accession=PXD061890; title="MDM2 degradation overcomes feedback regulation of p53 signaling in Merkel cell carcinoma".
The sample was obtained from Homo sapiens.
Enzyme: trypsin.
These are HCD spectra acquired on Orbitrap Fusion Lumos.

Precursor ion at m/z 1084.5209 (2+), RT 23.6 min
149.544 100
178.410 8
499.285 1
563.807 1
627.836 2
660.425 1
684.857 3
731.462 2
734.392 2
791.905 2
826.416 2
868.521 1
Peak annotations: b3 (660.425), b4 (731.462), b5 (868.521), b8^2 (627.836), b9^2 (684.857), b10^2 (734.392), b11^2 (791.905), b12-18^2 (826.416)
Potential peptides:
1. [+304.2071]-LLEAHEEQNVDSYTES: 90%
Molecular formula: C86[13C]7H143N21[15N]2O36 | Precursor error: +1.4 ppm | Cleavages seen: 7 of 15 | Species: Homo sapiens | Neutral mass: 2167.027 Da | Specificity: one end was not made by the enzyme | Order not fixed by the main ion series: L1-E3, E6-Q8, S12-S16